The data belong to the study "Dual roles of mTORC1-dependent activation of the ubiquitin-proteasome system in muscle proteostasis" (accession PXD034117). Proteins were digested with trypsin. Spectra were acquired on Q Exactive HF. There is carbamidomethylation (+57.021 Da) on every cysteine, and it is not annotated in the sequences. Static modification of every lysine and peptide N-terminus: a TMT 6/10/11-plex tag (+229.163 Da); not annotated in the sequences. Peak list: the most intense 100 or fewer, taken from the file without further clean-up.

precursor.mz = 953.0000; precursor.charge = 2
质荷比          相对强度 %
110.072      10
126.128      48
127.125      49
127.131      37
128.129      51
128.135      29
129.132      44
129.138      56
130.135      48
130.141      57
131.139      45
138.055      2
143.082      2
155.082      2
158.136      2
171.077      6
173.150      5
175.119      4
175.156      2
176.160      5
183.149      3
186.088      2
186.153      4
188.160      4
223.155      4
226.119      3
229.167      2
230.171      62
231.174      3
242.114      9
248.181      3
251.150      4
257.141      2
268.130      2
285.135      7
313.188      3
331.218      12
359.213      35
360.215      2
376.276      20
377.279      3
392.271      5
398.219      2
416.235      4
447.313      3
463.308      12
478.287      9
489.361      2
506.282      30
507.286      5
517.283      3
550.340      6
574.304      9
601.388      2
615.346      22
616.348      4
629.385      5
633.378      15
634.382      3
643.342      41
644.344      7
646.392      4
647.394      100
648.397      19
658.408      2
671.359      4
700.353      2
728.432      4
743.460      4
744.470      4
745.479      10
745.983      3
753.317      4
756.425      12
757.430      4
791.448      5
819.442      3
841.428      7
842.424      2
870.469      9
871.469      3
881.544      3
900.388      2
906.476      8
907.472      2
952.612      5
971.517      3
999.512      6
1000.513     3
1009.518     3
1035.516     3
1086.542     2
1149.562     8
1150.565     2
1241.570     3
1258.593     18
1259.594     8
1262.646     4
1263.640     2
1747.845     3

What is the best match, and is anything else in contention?
1) EFHLNESGDPSSK - firm, 99%

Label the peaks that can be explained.
110.07 = immonium H, 126.13 = reporter, 127.13 = reporter, 127.13 = reporter, 128.13 = reporter, 128.14 = reporter, 129.13 = reporter, 129.14 = reporter, 130.14 = reporter, 130.14 = reporter, 131.14 = reporter, 223.16 = int. HL-CO, 230.17 = whole tag, 231.17 = whole tag M+1, 251.15 = int. HL, 257.14 = int. FH-CO, 285.14 = int. FH, 331.22 = a1, 359.21 = b1, 360.22 = b1 M+1, 376.28 = y1, 377.28 = y1 M+1, 398.22 = int. FHL, 463.31 = y2, 478.29 = a2, 506.28 = b2, 507.29 = b2 M+1, 550.34 = y3, 615.35 = a3, 616.35 = a3 M+1, 629.39 = y4-H2O, 643.34 = b3, 644.34 = b3 M+1, 647.39 = y4, 648.40 = y4 M+1, 700.35 = y11^2, 728.43 = a4, 756.43 = b4, 757.43 = b4 M+1, 819.44 = y6, 870.47 = b5, 871.47 = b5 M+1, 906.48 = y7, 907.47 = y7 M+1, 971.52 = a6, 999.51 = b6, 1000.51 = b6 M+1, 1035.52 = y8, 1086.54 = b7, 1149.56 = y9, 1150.57 = y9 M+1, 1241.57 = b9-NH3, 1258.59 = b9, 1259.59 = b9 M+1, 1262.65 = y10, 1263.64 = y10 M+1

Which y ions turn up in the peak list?
y1, y2, y3, y4, y6, y7, y8, y9, y10 and y11.